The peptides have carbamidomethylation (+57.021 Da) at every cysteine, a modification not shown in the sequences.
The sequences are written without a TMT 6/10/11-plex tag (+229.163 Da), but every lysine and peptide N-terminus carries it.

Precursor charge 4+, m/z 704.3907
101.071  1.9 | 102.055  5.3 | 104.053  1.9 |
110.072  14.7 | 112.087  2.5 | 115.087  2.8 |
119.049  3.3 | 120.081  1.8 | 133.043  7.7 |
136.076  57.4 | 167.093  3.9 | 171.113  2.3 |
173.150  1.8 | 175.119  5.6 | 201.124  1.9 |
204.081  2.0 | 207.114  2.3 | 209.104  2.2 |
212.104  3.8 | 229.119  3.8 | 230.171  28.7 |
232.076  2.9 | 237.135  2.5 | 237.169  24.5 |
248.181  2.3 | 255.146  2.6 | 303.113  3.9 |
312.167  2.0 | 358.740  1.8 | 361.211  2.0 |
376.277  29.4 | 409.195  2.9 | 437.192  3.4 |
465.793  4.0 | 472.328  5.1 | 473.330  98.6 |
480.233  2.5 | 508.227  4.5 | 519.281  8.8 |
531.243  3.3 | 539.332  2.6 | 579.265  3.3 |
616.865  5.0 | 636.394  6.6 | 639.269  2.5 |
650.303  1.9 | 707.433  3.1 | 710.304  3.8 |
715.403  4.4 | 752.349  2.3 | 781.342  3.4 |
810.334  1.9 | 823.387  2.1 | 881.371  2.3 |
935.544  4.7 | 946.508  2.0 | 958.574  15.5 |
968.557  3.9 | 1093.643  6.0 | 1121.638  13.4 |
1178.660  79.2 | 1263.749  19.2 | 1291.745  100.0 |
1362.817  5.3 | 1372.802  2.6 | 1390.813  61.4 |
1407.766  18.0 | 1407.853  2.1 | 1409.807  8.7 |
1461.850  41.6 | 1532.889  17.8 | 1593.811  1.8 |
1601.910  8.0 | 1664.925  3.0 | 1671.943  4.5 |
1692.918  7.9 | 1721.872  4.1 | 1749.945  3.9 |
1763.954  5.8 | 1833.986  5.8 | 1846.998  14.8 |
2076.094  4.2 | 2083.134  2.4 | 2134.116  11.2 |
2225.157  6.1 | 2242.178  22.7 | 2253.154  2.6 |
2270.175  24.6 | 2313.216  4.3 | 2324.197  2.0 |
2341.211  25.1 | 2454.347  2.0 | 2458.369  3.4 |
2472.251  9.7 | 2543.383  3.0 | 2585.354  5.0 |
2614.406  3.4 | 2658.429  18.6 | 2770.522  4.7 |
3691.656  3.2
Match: MVPGALGVPADLAPVDVEFSFPK, probability 45% or another sequence or form, probability 55%
Neutral mass: 2813.534 Da
Peak labels:
mz,ion
102.055,imm E
104.053,imm M
120.081,imm F
230.171,intact tag
237.169,y2++
361.211,b1
376.277,y1
473.330,y2
539.332,b3-H2O
707.433,y4
1692.918,y13
1763.954,y14
2324.197,b21-H2O
2454.347,y22

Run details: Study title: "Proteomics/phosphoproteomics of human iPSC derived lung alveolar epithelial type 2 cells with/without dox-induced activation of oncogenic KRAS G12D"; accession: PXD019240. The origin of the sample is Homo sapiens. Recorded for this sample: strain: iPSC line with NKX2-1 GFP and SFTPC tdTomato reporters; material: iPSC-derived alveolar epithelial type 2 cells; genotype: doxycycline-inducible KRAS G12D in AAVS1; extract: whole proteome; tmt mix: doxycycline vs vehicle. Proteolytic enzyme: trypsin. Source instrument: Q Exactive HF-X. Multiply charged fragments may be listed at their singly charged m/z, since the data were charge-deconvoluted.